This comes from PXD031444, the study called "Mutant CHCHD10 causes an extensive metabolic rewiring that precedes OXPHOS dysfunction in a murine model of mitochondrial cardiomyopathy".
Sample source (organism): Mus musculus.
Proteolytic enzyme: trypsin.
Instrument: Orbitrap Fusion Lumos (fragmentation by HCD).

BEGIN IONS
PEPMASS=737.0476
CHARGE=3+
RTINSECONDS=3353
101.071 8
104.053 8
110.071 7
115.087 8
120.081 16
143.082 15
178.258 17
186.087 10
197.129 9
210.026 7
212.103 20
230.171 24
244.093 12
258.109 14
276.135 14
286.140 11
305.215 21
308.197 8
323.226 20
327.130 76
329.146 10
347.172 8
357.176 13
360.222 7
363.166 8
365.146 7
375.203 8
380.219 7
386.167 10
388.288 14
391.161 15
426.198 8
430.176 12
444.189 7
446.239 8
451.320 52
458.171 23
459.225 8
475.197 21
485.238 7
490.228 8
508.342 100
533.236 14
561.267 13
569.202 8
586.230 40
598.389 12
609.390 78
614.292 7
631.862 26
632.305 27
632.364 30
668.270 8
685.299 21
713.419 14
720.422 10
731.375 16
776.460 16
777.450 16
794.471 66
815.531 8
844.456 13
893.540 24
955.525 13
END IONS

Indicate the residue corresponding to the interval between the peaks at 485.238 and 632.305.
They sit 147.067 apart, and that matches phenylalanine (F) (residue mass 147.068).

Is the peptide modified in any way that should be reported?
Yes, it bears a TMTpro tag on K19.

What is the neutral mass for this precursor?
The expression (m/z − 1.00728) × 3 evaluates to 2208.121 Da.

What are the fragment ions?
y1: 451.320
y2: 508.342
y3: 609.390
y5: 794.471
y6: 893.540
b2: 143.082
b4: 357.176
b6: 485.238
b7: 632.305
b8: 731.375
y4-NH3: 720.422
y4-H2O(2+): 360.222
y5-H2O: 776.460
y5-NH3: 777.450
b7-H2O: 614.292
a2: 115.087
int. GQ: 186.087
int. VP: 197.129
int. PN: 212.103
int. DAG: 244.093
int. AGF: 276.135
int. AVD: 286.140
int. PND: 327.130
int. AGFV: 375.203
int. DAGF: 391.161
int. VPND: 426.198
int. PNDM: 458.171
int. PNDMQ: 586.230
int. PNDMQV: 685.299
imm Q: 101.071
imm M: 104.053
imm F: 120.081
whole tag: 305.215

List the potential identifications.
* AAVDAGFVPNDMQVGQTGK(tmtpro) 0.99